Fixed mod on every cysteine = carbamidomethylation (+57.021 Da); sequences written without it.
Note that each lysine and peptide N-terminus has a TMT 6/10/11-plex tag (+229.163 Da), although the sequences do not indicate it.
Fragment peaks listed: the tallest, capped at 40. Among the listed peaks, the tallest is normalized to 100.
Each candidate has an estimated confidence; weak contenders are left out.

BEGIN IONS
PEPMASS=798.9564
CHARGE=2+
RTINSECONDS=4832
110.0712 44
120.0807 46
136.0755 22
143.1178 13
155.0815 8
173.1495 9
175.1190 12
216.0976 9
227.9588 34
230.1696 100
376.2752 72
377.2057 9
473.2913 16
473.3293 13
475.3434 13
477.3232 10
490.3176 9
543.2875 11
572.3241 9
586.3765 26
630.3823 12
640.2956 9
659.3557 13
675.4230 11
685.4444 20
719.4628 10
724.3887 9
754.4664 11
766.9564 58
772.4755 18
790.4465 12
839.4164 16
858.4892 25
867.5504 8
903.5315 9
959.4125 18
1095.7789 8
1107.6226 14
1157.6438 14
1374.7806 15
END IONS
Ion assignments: 120.08 is imm(F); 230.17 is intact tag; 376.28 is y1; 377.21 is b1; 473.29 is y2-H2O; 630.38 is b4-CH4SO; 675.42 is y4; 766.96 is p-CH4SO++; 790.45 is y5; 858.49 is b6-CH4SO; 903.53 is y6; 1107.62 is y8; 1157.64 is b9-CH4SO
Rank 1: M(+15.99)LGFIDLADK
Posterior probability: 99%
Chemical formula: C67[13C]8H123N13[15N]2O20S
Theoretical neutral mass: 1595.8999 Da
Precursor mass error: -1.0 ppm
Intensity explained: 50%
Bond coverage: 6 of 9
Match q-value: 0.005

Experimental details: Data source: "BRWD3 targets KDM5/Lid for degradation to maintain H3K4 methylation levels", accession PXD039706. Species: Drosophila melanogaster. The sample: material: embryos; time: 18-24 h after egg laying; extract: anti-HA immunoprecipitation; mixed conditions: BRWD3-HA IP and Oregon-R control IP, 3 replicates each. The digesting enzyme was trypsin. Spectra were recorded on Orbitrap Fusion using HCD fragmentation.